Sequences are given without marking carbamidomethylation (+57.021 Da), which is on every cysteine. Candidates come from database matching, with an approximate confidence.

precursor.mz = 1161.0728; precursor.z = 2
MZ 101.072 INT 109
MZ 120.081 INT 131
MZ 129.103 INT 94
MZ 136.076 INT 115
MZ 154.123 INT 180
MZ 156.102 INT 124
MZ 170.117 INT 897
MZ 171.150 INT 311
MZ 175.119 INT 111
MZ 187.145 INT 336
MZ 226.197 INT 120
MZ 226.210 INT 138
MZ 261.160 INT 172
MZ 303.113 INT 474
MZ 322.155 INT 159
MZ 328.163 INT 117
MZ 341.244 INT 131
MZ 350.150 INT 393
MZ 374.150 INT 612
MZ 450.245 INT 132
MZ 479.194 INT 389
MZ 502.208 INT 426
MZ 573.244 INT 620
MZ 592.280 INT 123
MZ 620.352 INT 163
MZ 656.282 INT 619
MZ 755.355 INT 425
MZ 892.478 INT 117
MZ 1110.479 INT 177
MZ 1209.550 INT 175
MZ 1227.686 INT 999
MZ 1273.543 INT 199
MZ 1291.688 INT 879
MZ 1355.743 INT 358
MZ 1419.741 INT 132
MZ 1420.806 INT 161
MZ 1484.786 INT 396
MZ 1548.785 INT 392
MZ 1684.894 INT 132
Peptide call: [Carbamyl]-MQAQATVEGAPQLSM[Oxidation]VGLFQR
Assignment confidence: 90%
Mods: carbamylation on the N-terminus and oxidation on M15; Chemical formula: C98H161N29O32S2; Theoretical neutral mass: 2320.1304 Da; Precursor mass error: +0.3 ppm; Explained intensity: 65%; Backbone bonds with an ion: 10 of 20; Protein match: Mitochondrial adenyl nucleotide antiporter SLC25A24 (Slc25a24, Q8BMD8); Protein positions: 411-431; Order taken from the database: M1-Q2, T6-V7, G9-A10, P11-V16, G17-L18, F19-Q20
Ions assigned: 175.119: y1; 450.245: y3; 620.352: y5; 1291.688: y11; 1419.741: y13; 1548.785: y14; 303.113: b2; 374.150: b3; 502.208: b4; 573.244: b5; 1227.686: y11-CH4SO; 1355.743: y13-CH4SO; 1484.786: y14-CH4SO; 1684.894: y16-CH4SO; 656.282: b6-H2O; 755.355: b7-H2O; 1110.479: b11-NH3; 261.160: LF internal; 328.163: QAQ internal; 101.072: imm. Q; 120.081: imm. F

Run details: The analysed material came from Mus musculus. The proteins had been digested by trypsin. Fragmentation was carried out by HCD.